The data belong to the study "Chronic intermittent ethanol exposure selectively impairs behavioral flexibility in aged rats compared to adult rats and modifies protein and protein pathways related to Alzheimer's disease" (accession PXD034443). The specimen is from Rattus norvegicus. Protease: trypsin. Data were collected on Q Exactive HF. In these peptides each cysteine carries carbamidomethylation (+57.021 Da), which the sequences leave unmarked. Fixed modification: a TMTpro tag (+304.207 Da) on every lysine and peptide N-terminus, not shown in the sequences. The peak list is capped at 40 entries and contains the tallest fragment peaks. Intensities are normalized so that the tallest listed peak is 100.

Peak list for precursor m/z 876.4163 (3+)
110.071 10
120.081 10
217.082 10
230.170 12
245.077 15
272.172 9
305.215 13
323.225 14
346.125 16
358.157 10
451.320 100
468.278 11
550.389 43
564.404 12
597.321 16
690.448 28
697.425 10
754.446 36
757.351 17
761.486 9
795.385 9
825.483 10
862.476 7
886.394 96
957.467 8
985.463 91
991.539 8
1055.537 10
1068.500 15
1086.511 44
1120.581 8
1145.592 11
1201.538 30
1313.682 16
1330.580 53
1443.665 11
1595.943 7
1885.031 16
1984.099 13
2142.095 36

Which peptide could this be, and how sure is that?
YECEVTN(deam)ELEDDAGM(ox)VK
Reliability: confident
Lower-ranked matches: n/a

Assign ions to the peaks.
  217.082 internal TN(deam)
  245.077 internal N(deam)E
  305.215 intact tag
  346.125 internal TN(deam)E
  451.320 y1
  468.278 b1
  550.389 y2
  597.321 b2
  690.448 y4-CH4SO
  697.425 y3
  754.446 y4
  757.351 b3
  761.486 y5-CH4SO
  825.483 y5
  886.394 b4
  957.467 a5
  985.463 b5
  991.539 y7-CH4SO
  1055.537 y7
  1068.500 b6-H2O
  1086.511 b6
  1120.581 y8-CH4SO
  1201.538 b7
  1330.580 b8
  1443.665 b9

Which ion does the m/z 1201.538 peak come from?
Ion: b7. m/z: 1201.538. Corresponds to the first 7 residues (YECEVTN), charge 1+.

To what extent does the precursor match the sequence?
The expected m/z is 876.4165, making the error -0.2 ppm.

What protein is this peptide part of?
Hyaluronan and proteoglycan link protein 4 (Hapln4, A0ABK0LGA2), residues 251 to 267.